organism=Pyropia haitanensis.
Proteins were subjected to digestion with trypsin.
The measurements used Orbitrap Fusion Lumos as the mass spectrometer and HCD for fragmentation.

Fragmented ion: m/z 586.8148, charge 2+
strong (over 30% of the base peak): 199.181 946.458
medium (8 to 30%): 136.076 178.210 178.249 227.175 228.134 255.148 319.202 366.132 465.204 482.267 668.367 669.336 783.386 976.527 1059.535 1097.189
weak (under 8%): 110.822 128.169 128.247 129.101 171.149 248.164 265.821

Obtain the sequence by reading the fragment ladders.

Precursor m/z = 586.8148, charge = 2+, neutral mass = 1171.615 Da.

Beginning at water plus a proton (19.018), read the y ions from the C-terminus:
y2 248.164: +229.146 = a gap consistent with K + T
y3 319.202: +71.038 = A
y4 482.267: +163.065 = Y
y6 668.367: +186.100 = a gap consistent with S + V
y7 783.386: +115.019 = D
y8 946.458: +163.072 = Y
y9 1059.535: +113.077 = L/I
Beyond the last y ion, up to the whole peptide (MH+): 113.09 = L/I

Sequence with mass gaps: LLYD(186.100 Da)YA(229.146 Da). L is written for L/I.

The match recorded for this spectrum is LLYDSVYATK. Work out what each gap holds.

186.100: SV, 186.100 by calculation
229.146: TK, 229.143 by calculation
Total: 1171.612 Da calculated, 1171.615 Da from the precursor.

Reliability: confident, 99%
Peaks accounted for:
136.076,immonium Y
199.181,a2
227.175,b2
248.164,y2
319.202,y3
366.132,internal YDS
465.204,internal YDSV
482.267,y4
668.367,y6
783.386,y7
946.458,y8
1059.535,y9